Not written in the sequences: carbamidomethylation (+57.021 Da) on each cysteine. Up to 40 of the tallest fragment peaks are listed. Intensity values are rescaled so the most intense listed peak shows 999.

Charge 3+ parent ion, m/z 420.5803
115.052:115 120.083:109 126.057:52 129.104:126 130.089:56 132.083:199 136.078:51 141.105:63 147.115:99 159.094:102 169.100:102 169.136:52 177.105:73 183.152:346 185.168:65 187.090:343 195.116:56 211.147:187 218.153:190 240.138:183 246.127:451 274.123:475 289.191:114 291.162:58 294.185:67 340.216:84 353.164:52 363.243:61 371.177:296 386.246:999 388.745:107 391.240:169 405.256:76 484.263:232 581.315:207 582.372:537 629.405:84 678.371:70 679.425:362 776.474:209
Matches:
  SWPIPPPVPAAK 99%
PTMs: none | Precursor error: +9.3 ppm | Bonds covered: 9 of 11 | Observed mass: 1258.719 Da
Labelled peaks: y1 at 147.115; y2 at 218.153; y3 at 289.191; y4 at 386.246; y6 at 582.372; y7 at 679.425; y7²⁺ at 340.216; y8 at 776.474; y8²⁺ at 388.745; b2 at 274.123; b3 at 371.177; b4 at 484.263; b5 at 581.315; b6 at 678.371; y1-H2O at 129.104; y1-NH3 at 130.089; b3-H2O at 353.164; a2 at 246.127; PA-CO internal at 141.105; PA internal at 169.100; PI-CO internal at 183.152; PP internal at 195.116; PI internal at 211.147; PAA internal at 240.138; PPV internal at 294.185; PPPV internal at 391.240; PIPP internal at 405.256; imm. W at 159.094

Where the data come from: Sample: Homo sapiens. The peptides come from proteins digested with trypsin. Fragment ions were generated by HCD.